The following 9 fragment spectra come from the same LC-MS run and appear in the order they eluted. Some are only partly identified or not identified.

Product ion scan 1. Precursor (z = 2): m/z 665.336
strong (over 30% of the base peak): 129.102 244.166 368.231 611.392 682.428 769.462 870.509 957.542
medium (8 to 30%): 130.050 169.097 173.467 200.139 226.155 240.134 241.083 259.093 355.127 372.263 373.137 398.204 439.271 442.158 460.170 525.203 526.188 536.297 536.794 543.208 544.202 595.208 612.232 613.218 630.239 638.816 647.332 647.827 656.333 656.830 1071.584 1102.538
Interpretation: unknown

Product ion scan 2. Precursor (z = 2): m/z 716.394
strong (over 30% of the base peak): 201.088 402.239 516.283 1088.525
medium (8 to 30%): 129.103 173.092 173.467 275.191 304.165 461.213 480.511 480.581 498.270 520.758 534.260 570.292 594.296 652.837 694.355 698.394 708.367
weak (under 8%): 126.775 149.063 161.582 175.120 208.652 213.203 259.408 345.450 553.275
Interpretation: no peptide assigned

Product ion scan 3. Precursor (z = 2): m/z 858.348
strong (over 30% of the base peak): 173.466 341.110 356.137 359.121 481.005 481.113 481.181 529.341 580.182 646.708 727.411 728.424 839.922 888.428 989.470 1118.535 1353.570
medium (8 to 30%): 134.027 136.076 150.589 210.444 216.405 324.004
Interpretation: not identified

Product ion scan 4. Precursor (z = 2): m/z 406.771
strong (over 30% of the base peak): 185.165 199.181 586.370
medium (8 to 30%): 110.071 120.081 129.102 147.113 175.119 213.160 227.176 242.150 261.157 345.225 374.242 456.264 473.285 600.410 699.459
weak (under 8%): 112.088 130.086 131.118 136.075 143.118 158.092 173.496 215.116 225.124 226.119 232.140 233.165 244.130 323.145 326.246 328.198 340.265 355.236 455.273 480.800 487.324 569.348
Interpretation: LILQIGR
Est. probability: 0.95
Interpreted peaks:
112.09  R-NH3 immonium
158.09  y1-NH3
175.12  y1
199.18  a2
215.12  y2-NH3
227.18  b2
232.14  y2
242.15  int. LQ
328.20  y3-NH3
340.27  b3
345.23  y3
355.24  int. ILQ
455.27  y4-H2O
456.26  y4-NH3
473.29  y4
569.35  y5-NH3
586.37  y5
699.46  y6

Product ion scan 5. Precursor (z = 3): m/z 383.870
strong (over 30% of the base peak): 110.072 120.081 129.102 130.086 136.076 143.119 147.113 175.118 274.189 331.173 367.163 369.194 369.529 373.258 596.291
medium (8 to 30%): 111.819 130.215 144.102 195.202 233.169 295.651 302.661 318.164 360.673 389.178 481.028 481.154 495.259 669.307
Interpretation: unassigned

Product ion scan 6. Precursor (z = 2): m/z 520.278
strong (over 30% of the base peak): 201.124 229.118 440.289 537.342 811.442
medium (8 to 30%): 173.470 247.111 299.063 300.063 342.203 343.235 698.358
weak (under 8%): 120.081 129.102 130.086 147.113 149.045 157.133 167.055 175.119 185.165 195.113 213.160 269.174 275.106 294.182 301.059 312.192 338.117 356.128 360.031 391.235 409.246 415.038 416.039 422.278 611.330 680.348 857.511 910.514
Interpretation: no confident match

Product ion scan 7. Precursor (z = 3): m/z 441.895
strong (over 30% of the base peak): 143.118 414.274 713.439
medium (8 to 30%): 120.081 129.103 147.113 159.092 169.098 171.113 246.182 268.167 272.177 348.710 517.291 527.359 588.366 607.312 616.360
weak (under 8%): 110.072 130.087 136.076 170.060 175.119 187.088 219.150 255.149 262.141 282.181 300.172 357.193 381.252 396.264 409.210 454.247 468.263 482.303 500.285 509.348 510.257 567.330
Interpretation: no peptide assigned

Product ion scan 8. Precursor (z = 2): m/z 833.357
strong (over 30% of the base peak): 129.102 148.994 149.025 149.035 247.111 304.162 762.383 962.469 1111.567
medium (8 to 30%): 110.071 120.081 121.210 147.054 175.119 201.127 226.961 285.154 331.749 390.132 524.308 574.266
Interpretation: C[+58.0055]LDANEAEPVFDER
Est. probability: 0.90
Interpreted peaks:
120.08  F immonium
175.12  y1
247.11  a2
304.16  y2
390.13  b3
762.38  y6
962.47  y8

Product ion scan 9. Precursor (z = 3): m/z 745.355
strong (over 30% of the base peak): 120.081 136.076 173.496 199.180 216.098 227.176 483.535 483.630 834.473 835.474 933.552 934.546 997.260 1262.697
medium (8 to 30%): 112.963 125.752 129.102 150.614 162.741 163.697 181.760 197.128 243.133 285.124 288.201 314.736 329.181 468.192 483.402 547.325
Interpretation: unassigned

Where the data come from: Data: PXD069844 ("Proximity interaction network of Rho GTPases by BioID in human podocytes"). Taxon: Homo sapiens. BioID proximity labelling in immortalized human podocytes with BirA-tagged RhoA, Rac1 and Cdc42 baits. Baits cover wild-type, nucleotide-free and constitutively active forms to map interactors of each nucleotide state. The proteins were cleaved with trypsin. MS/MS acquired on Orbitrap Fusion.